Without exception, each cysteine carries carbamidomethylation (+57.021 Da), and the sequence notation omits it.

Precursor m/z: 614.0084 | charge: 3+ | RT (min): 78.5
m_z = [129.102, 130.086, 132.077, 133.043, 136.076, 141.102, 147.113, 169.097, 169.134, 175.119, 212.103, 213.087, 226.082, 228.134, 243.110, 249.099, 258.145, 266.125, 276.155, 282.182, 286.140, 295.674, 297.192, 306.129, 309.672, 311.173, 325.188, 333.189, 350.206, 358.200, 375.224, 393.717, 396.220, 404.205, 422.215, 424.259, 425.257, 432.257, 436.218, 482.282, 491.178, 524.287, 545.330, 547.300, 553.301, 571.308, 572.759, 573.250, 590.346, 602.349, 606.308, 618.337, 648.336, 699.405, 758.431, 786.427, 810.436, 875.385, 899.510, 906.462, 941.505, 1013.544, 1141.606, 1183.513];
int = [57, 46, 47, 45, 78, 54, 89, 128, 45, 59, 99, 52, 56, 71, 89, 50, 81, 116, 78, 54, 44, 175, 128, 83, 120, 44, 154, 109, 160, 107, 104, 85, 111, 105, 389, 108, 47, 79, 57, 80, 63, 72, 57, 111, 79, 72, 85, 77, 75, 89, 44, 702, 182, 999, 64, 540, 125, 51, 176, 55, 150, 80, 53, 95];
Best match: HQK[Formyl]PVPALNQPGGIVEK 0.85
Chemical formula: C82H134N24O24; Stretches of unproven order: H1-Q2, P4-V5, G13-I14
Ion assignments:
- y1-H2O, 129.102
- y1-NH3, 130.086
- int PA-CO, 141.102
- y1, 147.113
- int PA, 169.097
- int PGG, 212.103
- int LN, 228.134
- int NQ, 243.110
- b2-NH3, 249.099
- y2-H2O, 258.145
- b2, 266.125
- y2, 276.155
- int PAL, 282.182
- b5++, 309.672
- int PGGI, 325.188
- y7++, 350.206
- b6++, 358.200
- y3, 375.224
- b7++, 393.717
- b3-H2O, 404.205
- b3, 422.215
- int PGGIV, 424.259
- y5, 545.330
- int PGGIVE, 553.301
- b10++, 571.308
- y6, 602.349
- b5, 618.337
- y7, 699.405
- a7, 758.431
- b7, 786.427
- y8-NH3, 810.436
- b8, 899.510
- y9, 941.505
- b9, 1013.544
- b10, 1141.606

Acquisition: Proteolysis: trypsin. Recorded with HCD fragmentation (instrument: Q Exactive).